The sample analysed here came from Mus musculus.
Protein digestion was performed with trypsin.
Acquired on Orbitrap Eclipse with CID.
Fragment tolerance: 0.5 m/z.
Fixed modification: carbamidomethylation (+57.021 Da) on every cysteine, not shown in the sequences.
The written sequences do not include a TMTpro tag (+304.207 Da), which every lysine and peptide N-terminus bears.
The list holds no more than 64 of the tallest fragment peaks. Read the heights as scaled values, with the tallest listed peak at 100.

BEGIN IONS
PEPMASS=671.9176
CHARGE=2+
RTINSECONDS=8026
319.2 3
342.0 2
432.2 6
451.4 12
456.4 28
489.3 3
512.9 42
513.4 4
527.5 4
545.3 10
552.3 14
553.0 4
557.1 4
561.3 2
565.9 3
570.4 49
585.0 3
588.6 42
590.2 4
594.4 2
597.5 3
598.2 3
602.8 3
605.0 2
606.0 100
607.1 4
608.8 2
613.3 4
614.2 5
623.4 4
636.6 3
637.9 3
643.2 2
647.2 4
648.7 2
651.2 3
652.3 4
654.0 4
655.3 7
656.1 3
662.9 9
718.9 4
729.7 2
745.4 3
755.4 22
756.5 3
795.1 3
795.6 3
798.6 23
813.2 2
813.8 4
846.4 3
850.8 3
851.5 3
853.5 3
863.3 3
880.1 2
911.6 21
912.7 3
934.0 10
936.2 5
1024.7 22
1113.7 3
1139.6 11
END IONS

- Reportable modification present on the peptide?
  No, nothing to report.

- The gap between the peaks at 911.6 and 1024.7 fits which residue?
  Measured gap 113.1 versus residue mass 113.1: a match to leucine or isoleucine (L/I).

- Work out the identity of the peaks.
  y3 +DAN = 319.2 | y4 +L = 432.2 | y5 +L = 545.3 | y7 +PI = 755.4 | b2 +AI = 489.3 | b3 +V = 588.6 | b5 +PI = 798.6 | b6 +L = 911.6 | b7 +L = 1024.7 | b8 +D = 1139.6 | b3-H2O = 570.4 | prec-H2O(2+) = 662.9 | y7 isotope = 756.5 | b6 isotope = 912.7

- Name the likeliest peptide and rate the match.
  #1 AIVPILLDAN (prob. 99%)

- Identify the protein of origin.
  Syntaxin-binding protein 1 (Stxbp1, O08599), residues 389 to 398.

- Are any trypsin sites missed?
  Missed sites: 0.